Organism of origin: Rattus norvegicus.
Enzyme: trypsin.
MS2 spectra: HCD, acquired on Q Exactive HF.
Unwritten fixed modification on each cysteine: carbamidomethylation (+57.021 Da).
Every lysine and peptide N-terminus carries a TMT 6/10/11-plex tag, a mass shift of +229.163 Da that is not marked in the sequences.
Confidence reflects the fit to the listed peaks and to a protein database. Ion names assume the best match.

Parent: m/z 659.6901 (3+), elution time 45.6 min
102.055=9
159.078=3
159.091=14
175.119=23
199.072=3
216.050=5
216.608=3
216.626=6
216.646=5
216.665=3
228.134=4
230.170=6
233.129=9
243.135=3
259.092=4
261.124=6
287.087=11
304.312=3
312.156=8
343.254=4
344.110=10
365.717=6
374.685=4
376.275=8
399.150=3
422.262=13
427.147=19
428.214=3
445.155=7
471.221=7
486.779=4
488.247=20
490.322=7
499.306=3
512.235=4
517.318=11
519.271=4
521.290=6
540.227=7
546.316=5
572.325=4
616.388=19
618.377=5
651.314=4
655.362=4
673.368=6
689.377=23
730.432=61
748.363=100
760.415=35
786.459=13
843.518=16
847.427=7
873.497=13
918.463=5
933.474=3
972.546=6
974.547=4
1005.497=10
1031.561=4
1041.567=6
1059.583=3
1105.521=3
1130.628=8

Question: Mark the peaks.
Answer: 175.119: y1; 488.247: y4; 651.314: y5; 748.363: y6; 374.685: y6 2+; 847.427: y7; 918.463: y8; 1005.497: y9; 343.254: b1; 517.318: b3; 616.388: b4; 730.432: b5; 843.518: b6; 972.546: b7; 1059.583: b8; 1130.628: b9; 471.221: y4-NH3; 499.306: b3-H2O; 1041.567: b8-H2O; 159.078: internal SA; 228.134: internal NL; 233.129: internal PY-CO; 243.135: internal LE; 261.124: internal PY; 102.055: imm(E); 230.170: intact tag

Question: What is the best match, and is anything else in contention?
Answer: LSSVNLESAVPYPTDR, 0.99
Another precursor seems to contribute: DNLTLWTSDMQGDGEEQNK/4 at m/z 660.57, with 376.275: y1; 490.322: y2; 572.325: b3; 618.377: y3; 673.368: b4; 786.459: b5